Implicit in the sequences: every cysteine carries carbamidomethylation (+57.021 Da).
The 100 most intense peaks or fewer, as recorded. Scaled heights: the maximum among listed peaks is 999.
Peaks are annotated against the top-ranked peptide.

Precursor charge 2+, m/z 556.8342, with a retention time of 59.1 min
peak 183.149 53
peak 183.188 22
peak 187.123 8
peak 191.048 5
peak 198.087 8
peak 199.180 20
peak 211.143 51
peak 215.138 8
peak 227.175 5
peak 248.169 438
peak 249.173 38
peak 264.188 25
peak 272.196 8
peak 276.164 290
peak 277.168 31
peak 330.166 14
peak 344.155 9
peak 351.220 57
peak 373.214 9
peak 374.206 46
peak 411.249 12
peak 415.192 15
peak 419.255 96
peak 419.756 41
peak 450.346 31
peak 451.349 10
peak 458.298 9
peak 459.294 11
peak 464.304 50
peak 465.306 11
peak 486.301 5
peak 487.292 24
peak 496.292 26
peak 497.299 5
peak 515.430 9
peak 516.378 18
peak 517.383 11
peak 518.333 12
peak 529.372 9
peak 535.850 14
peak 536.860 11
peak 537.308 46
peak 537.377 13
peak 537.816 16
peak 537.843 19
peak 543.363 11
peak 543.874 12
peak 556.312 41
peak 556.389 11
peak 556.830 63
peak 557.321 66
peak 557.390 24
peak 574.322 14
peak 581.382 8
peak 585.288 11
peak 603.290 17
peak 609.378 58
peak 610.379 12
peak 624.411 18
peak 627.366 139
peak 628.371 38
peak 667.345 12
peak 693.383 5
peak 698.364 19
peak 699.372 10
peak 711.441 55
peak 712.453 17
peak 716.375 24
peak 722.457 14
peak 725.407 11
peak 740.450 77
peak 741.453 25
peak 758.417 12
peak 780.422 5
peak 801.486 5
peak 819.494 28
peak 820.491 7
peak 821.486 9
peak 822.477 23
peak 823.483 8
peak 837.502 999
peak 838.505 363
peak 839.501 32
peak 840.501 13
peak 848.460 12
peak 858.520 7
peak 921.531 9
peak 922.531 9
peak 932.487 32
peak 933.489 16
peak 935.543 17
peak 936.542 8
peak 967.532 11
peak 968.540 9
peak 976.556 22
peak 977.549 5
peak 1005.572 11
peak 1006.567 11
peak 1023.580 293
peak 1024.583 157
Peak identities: -
Likeliest peptide: no peptide assigned
Observed mass: 1111.654 Da

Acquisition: The sample was obtained from Homo sapiens. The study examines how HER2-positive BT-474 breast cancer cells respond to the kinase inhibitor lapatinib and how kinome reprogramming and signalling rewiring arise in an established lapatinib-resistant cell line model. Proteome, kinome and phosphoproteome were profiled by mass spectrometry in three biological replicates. Recorded for this sample: strain: BT-474; material: cultured breast cancer cells; extract: full proteome, hydrophilic strong anion exchange fractionation; fraction: 3. Method used for fragmentation: HCD.